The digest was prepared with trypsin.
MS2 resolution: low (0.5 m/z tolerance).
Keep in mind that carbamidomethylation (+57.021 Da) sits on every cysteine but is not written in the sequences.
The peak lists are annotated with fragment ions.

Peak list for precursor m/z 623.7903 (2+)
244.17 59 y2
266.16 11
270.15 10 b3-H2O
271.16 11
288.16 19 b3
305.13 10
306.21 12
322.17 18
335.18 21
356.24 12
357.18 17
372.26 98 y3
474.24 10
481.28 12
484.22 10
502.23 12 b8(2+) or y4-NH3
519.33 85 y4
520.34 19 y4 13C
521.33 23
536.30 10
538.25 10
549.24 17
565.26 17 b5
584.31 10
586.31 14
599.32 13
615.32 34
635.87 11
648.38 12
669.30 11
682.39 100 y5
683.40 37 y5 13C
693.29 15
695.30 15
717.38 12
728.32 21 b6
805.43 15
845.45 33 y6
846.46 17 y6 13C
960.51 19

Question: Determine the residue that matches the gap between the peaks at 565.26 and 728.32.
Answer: Observed 163.06, residue mass 163.06, matched to tyrosine (Y).

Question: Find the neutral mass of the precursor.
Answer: 1245.566 Da, found by subtracting 1.00728 from the m/z and multiplying the difference by 2.

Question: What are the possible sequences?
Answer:
1) GTENYYFKPQ, probability 0.99

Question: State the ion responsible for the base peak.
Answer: The ion y5 gives the peak at m/z 682.39; it corresponds to the last 5 residues (YFKPQ), charge 1+.

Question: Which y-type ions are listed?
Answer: y2, y3, y4, y5 and y6.

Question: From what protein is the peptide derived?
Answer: Protein SEY1 (SEY1, Q99287), residues 253 to 262.

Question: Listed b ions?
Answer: b3, b5 and b6.